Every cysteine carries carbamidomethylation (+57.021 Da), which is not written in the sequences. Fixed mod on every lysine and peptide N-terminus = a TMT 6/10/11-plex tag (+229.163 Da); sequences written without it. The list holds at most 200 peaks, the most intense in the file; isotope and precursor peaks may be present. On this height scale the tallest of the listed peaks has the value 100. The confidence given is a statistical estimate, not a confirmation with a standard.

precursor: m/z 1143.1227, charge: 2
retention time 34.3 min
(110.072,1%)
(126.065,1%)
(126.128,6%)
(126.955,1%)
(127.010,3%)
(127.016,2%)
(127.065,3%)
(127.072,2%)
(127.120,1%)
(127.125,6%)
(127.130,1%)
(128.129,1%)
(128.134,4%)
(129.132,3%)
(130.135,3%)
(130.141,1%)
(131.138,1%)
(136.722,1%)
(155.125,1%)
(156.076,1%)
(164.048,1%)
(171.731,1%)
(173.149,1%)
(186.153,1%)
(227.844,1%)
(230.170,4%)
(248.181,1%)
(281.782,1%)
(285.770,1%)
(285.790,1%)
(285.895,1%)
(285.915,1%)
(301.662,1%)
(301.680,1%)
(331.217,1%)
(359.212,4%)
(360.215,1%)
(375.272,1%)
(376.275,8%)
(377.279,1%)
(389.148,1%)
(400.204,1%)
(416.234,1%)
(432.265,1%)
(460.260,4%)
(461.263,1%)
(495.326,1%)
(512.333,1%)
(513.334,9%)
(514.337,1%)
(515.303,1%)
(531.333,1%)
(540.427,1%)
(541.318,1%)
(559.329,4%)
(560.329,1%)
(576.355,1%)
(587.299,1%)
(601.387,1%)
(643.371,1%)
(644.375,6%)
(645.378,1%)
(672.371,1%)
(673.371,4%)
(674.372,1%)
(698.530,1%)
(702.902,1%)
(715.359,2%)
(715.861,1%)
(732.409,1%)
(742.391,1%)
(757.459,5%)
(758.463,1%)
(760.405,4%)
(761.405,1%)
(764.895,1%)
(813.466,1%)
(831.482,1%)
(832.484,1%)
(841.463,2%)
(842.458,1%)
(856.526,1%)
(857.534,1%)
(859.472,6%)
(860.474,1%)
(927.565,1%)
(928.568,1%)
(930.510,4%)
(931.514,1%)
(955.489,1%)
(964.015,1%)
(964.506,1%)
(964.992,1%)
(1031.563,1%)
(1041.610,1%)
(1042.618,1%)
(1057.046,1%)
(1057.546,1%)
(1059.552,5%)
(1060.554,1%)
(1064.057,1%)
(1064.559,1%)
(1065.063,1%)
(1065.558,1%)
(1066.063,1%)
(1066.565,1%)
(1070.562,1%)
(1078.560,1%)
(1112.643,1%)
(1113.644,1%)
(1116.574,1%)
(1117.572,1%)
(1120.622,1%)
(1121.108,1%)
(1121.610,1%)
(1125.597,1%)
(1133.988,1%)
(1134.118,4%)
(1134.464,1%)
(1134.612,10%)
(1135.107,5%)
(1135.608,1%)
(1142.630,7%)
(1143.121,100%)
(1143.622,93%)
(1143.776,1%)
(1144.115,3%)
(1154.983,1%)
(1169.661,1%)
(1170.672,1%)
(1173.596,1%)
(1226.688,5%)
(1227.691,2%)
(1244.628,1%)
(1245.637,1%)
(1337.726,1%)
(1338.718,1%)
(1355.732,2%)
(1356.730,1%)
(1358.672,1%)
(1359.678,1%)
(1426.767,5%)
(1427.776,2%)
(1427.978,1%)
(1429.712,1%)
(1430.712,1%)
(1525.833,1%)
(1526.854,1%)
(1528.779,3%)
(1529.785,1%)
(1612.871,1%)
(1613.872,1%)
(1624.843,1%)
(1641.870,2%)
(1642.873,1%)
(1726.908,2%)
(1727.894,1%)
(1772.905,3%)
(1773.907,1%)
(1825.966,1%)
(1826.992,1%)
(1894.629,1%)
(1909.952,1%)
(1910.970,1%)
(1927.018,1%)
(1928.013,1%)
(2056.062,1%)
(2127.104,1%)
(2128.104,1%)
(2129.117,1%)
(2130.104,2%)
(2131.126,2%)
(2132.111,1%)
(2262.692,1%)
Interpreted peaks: 376.28 [y1 +K] | 513.33 [y2 +H] | 644.38 [y3 +M] | 757.46 [y4 +L] | 856.53 [y5 +V] | 927.57 [y6 +A] | 1041.61 [y7 +N] | 1112.64 [y8 +A] | 1169.66 [y9 +G] | 1226.69 [y10 +G] | 1355.73 [y11 +E] | 1426.77 [y12 +A] | 1525.83 [y13 +V] | 1612.87 [y14 +S] | 1726.91 [y15 +N] | 1825.97 [y16 +V] | 1927.02 [y17 +T] | 964.02 [y17^2] | 359.21 [b1 +E] | 460.26 [b2 +T] | 559.33 [b3 +V] | 673.37 [b4 +N] | 760.41 [b5 +S] | 859.47 [b6 +V] | 930.51 [b7 +A] | 1059.55 [b8 +E] | 1116.57 [b9 +G] | 1173.60 [b10 +G] | 1244.63 [b11 +A] | 1358.67 [b12 +N] | 1429.71 [b13 +A] | 1528.78 [b14 +V] | 1641.87 [b15 +L] | 1772.91 [b16 +M] | 1909.95 [b17 +H] | 955.49 [b17^2] | 495.33 [y2-18] | 1337.73 [y11-18] | 541.32 [b3-18] | 742.39 [b5-18] | 841.46 [b6-18] | 1624.84 [b15-17] | 331.22 [a1] | 432.27 [a2] | 531.33 [a3] | 645.38 [a4] | 732.41 [a5] | 831.48 [a6] | 1031.56 [a8] | 1613.87 [a15] | 1134.12 [precursor-18^2] | 1134.61 [precursor-17^2] | 1143.12 [precursor^2] | 110.07 [immonium H] | 230.17 [whole tag] | 126.13 [reporter] | 127.12 [reporter] | 127.13 [reporter] | 127.13 [reporter] | 128.13 [reporter] | 128.13 [reporter] | 129.13 [reporter] | 130.14 [reporter] | 130.14 [reporter] | 131.14 [reporter] | 360.22 [b1 iso1] | 377.28 [y1 iso1] | 461.26 [b2 iso1] | 514.34 [y2 iso1] | 560.33 [b3 iso1] | 674.37 [b4 iso1] | 758.46 [y4 iso1] | 761.41 [b5 iso1] | 832.48 [a6 iso1] | 842.46 [b6-18 iso1] | 857.53 [y5 iso1] | 860.47 [b6 iso1] | 928.57 [y6 iso1] | 931.51 [b7 iso1] | 1042.62 [y7 iso1] | 1060.55 [b8 iso1] | 1113.64 [y8 iso1] | 1117.57 [b9 iso1] | 1135.11 [precursor-17^2 iso1] | 1135.61 [precursor-17^2 iso2] | 1143.62 [precursor^2 iso1] | 1144.12 [precursor^2 iso2] | 1170.67 [y9 iso1] | 1227.69 [y10 iso1] | 1245.64 [b11 iso1] | 1338.72 [y11-18 iso1] | 1356.73 [y11 iso1] | 1359.68 [b12 iso1] | 1427.78 [y12 iso1] | 1430.71 [b13 iso1] | 1529.79 [b14 iso1] | 1642.87 [b15 iso1] | 1773.91 [b16 iso1] | 1910.97 [b17 iso1] | 1928.01 [y17 iso1]
Proposed peptides:
1) ETVNSVAEGGANAVLMHK (confident)
Modifications: only the fixed ones; Intensity explained: 88%; Cleavages seen: 17 of 17; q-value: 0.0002; Observed mass: 2284.231 Da; Residues the ladder does not order: none

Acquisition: Taxon: Oceanidesulfovibrio marinus. Experimental condition: run type: fraction series; strain: CS1; material: cells. The protease here was trypsin. The spectra come from Q Exactive Plus, and fragmentation was by HCD.